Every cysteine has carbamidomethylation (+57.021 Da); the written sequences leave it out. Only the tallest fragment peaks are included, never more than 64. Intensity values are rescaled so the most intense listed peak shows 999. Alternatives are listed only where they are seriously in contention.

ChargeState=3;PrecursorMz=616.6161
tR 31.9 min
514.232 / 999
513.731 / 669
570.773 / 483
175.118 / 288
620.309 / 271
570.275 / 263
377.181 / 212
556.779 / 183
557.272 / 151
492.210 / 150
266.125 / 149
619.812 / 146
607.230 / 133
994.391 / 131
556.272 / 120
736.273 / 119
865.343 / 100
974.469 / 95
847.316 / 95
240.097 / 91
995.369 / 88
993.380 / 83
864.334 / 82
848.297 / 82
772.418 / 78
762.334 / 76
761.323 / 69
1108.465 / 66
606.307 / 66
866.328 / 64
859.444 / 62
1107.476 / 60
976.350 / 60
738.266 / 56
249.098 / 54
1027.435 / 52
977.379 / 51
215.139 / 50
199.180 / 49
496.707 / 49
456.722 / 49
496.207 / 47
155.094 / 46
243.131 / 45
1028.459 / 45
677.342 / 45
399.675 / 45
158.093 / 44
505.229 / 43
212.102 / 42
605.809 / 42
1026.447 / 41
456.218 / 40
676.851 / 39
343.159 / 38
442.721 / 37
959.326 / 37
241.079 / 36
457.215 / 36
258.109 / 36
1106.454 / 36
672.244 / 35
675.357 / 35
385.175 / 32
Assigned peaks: 175.118 y1, 675.357 y5, 772.418 y6, 859.444 y7, 974.469 y8, 158.093 y1-NH3, 606.307 y11-H2O(2+), 672.244 b7-H2O
Putative peptide: ESCGGQAAIDSPNLCLR
Conf.: fairly confident
Calculated mass: 1846.8302 Da | Intensity explained: 10% | Backbone bonds with an ion: 5 of 16 | From protein: Transmembrane protein 190 (TMEM190, Q8WZ59) | Precursor neutral mass: 1846.826 Da | Residues the ladder does not order: E1-I9, N13-L16
Likely also present: HQHGSHGGLDIVIIEQEDDSDR, 4+, precursor 615.04. Ions: 266.125 b2, 607.230 y5, 736.273 y6, 864.334 y7, 1026.447 b10, 1106.454 y9

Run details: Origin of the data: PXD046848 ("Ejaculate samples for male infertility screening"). Source organism: Homo sapiens. Experimental condition: material: spermatozoa; clinical group: healthy normozoospermic fertile. Protease for the digest: trypsin. The experiment used Q Exactive HF as its mass spectrometer.